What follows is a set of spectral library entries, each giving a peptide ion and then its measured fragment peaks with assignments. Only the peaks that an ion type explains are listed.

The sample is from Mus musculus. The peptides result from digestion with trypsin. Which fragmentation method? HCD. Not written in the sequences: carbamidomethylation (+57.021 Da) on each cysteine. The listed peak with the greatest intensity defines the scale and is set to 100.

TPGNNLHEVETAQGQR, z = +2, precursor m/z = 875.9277
  171.112=8.92 [a2+]
  175.119=35.80 [y1+]
  199.107=8.48 [b2+]
  269.125=9.07 [internal PGN]
  360.201=19.00 [y3+]
  370.168=7.77 [b4+]
  484.215=18.31 [b5+]
  488.258=12.52 [y4+]
  559.295=12.77 [y5+]
  569.304=9.99 [a6+]
  577.778=14.25 [y10++]
  579.290=14.65 [b6-H2O+]
  580.277=12.65 [b6-NH3+]
  597.302=17.54 [b6+]
  660.342=28.27 [y6+]
  716.350=14.16 [b7-H2O+]
  734.360=9.97 [b7+]
  748.370=18.95 [y13++]
  768.363=8.68 [y14-NH3++]
  776.875=50.47 [y14++]
  789.386=51.31 [y7+]
  825.403=60.99 [y15++]
  845.401=17.42 [b8-H2O+]
  846.385=10.41 [b8-NH3+]
  863.402=17.11 [b8+]
  866.916=55.19 [precursor-H2O++]
  867.419=100.00 [precursor-NH3++]
  888.454=49.16 [y8+]
  962.466=15.38 [b9+]
  999.476=7.90 [y9-H2O+]
  1017.498=80.31 [y9+]
  1091.518=10.23 [b10+]
  1154.554=90.18 [y10+]
  1267.642=21.00 [y11+]
Est. probability: 99%

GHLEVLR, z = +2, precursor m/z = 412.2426
  72.081=34.33 [immonium V]
  84.045=16.53 [immonium E-H2O]
  86.097=58.06 [immonium L/I]
  102.055=17.96 [immonium E]
  110.071=39.09 [immonium H]
  112.087=9.52 [immonium R-NH3]
  158.092=10.54 [y1-NH3+]
  167.093=41.28 [a2+]
  175.119=64.94 [y1+]
  195.088=100.00 [b2+]
  271.176=9.27 [y2-NH3+]
  288.203=6.30 [y2+]
  308.171=11.77 [b3+]
  383.731=14.33 [y6++]
  387.270=8.75 [y3+]
  516.311=20.13 [y4+]
  629.398=39.04 [y5+]
Est. probability: 99%